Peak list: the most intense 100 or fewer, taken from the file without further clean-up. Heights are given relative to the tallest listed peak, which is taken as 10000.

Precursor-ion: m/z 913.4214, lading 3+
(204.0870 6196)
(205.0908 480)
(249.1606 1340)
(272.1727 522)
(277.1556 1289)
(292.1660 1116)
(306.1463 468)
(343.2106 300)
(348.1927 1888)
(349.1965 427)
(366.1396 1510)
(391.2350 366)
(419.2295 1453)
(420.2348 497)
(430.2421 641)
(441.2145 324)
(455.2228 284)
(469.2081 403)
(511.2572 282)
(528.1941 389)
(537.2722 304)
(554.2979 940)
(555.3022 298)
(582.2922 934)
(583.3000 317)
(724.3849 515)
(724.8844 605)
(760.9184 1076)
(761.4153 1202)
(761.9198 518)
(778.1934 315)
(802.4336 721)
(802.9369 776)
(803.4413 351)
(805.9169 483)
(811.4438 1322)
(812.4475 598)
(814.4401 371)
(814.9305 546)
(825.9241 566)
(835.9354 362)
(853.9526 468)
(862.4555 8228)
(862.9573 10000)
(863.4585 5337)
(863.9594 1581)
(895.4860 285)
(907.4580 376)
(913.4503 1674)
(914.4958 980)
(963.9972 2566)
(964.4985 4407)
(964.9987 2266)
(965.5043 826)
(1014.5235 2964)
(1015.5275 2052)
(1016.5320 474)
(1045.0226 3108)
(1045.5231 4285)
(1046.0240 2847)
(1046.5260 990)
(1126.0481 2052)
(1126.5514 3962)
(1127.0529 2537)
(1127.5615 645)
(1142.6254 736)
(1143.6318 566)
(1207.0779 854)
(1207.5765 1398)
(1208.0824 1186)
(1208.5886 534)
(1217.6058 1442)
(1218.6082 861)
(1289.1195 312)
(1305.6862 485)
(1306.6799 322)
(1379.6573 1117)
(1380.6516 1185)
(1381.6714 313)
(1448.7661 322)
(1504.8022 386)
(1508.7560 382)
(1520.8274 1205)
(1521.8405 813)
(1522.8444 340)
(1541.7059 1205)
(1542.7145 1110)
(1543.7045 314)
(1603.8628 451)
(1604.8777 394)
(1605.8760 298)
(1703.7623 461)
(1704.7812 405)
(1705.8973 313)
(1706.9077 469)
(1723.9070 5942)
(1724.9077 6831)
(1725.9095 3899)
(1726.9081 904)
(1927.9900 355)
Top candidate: LYAAYKPAN[Glycan:HexNAc2Hex5]VSAPR as its M+1 isotope, probability 90%
Formula: C116H185N21O54
Theoretical neutral mass: 2736.2376 Da
Matched intensity: 78%
Source protein: Kelch repeat protein (CHLRE_03g192350v5, A8IWE8)
Residues: 432-445
Taxon: Chlamydomonas reinhardtii
Precursor neutral mass: 2737.242 Da (M+1 peak)
Order not fixed by the main ion series: L1-Y2, P7-V10, P13-R14
Fragment matches:
- 204.0870: HexNAc oxonium
- 205.0908: HexNAc oxonium isotope
- 249.1606: a2+
- 272.1727: y2+
- 277.1556: b2+
- 292.1660: internal-YK
- 306.1463: internal-YAA
- 343.2106: y3+
- 348.1927: b3+
- 349.1965: b3+ isotope
- 366.1396: HexHexNAc oxonium
- 391.2350: a4+
- 419.2295: b4+
- 420.2348: b4+ isotope
- 430.2421: y4+
- 469.2081: internal-YAAY
- 528.1941: Hex2HexNAc oxonium
- 554.2979: a5+
- 555.3022: a5+ isotope
- 582.2922: b5+
- 583.3000: b5+ isotope
- 760.9184: Y0++
- 761.4153: Y0++ isotope
- 761.9198: Y0++ 2nd isotope
- 811.4438: y8+
- 812.4475: y8+ isotope
- 862.4555: Y1++
- 862.9573: Y1++ isotope
- 863.4585: Y1++ 2nd isotope
- 863.9594: Y1++ 3rd isotope
- 963.9972: Y2++
- 964.4985: Y2++ isotope
- 964.9987: Y2++ 2nd isotope
- 965.5043: Y2++ 3rd isotope
- 1045.0226: Y3++
- 1045.5231: Y3++ isotope
- 1046.0240: Y3++ 2nd isotope
- 1046.5260: Y3++ 3rd isotope
- 1126.0481: Y4++
- 1126.5514: Y4++ isotope
- 1127.0529: Y4++ 2nd isotope
- 1127.5615: Y4++ 3rd isotope
- 1207.0779: Y5++
- 1207.5765: Y5++ isotope
- 1208.0824: Y5++ 2nd isotope
- 1208.5886: Y5++ 3rd isotope
- 1520.8274: Y0+
- 1521.8405: Y0+ isotope
- 1522.8444: Y0+ 2nd isotope
- 1723.9070: Y1+
- 1724.9077: Y1+ isotope
- 1725.9095: Y1+ 2nd isotope
- 1726.9081: Y1+ 3rd isotope

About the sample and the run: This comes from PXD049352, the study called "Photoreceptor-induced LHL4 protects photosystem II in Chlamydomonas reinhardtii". The specimen is from Chlamydomonas reinhardtii. Digestion enzyme: trypsin. MS instrument: Orbitrap Exploris 480.